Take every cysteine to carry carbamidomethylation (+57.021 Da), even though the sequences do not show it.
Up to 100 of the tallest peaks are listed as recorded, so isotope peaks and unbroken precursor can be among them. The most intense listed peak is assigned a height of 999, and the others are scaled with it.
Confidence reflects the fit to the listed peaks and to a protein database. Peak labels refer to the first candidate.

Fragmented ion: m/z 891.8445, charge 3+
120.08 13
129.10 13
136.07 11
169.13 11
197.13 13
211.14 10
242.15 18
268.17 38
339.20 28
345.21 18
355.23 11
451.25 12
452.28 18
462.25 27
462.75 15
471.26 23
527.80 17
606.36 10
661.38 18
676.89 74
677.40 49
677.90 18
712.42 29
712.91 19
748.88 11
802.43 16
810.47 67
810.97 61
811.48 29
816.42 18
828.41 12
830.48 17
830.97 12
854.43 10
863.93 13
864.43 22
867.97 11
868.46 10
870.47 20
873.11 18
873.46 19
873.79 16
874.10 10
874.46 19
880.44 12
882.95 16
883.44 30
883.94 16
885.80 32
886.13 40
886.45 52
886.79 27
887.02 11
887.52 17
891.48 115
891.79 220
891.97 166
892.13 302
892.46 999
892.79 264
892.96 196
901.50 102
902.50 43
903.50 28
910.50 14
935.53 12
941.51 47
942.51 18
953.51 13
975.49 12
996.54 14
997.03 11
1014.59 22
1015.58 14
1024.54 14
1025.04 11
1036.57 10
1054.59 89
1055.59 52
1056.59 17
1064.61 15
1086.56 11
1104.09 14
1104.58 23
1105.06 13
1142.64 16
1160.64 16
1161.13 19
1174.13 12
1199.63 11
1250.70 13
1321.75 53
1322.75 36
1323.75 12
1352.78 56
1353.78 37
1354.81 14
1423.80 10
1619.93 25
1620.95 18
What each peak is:
y9 901.50
b10 1054.59
y13^2 676.89
y16^2 810.47
y16^2 iso1 810.97
y13 1352.78
b13 1321.75
b10 iso1 1055.59
y13^2 iso1 677.40
b9 941.51
y9 iso1 902.50
internal PVA 268.17
y13 iso1 1353.78
b13 iso1 1322.75
y16^2 iso2 811.48
y14^2 712.42
internal PLQ 339.20
b9-H2O^2 462.25
y16 1619.93
b9^2 471.26
y10 1014.59
b8 870.47
y14^2 iso1 712.91
y13^2 iso2 677.90
y3 345.21
b13^2 661.38
internal LQ 242.15
internal PLQL 452.28
b9 iso1 942.51
b10^2 527.80
b16^2 830.48
b17^2 iso1 887.52
y11 1142.64
b9-H2O^2 iso1 462.75
y1-H2O 129.10
b12 1250.70
internal PV 197.13
b16^2 iso1 830.97
y9^2 451.25
b18^2 935.53
b13 iso2 1323.75
b17^2 887.02
internal PV-CO 169.13
internal LQL 355.23
internal PVAPLQ 606.36
internal IP 211.14
y14 1423.80
b10-H2O 1036.57
Ranking: {"EREGLLATAIPVAPLQLPLSGTTPTK": 0.99}
PTMs: none
Elemental formula: C120H205N31O37
Error: +0.2 ppm
Matched intensity: 31%
Cleavages seen: 10 of 25
Stretches of unproven order: E1-T8, P11-V12, P14-L15, L19-T23, P24-K26

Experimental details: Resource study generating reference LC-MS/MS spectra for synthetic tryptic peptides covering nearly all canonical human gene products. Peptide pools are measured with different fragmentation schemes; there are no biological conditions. The sample: run type: standard. Tandem mass spectra were obtained by HCD. Source: synthetic peptides.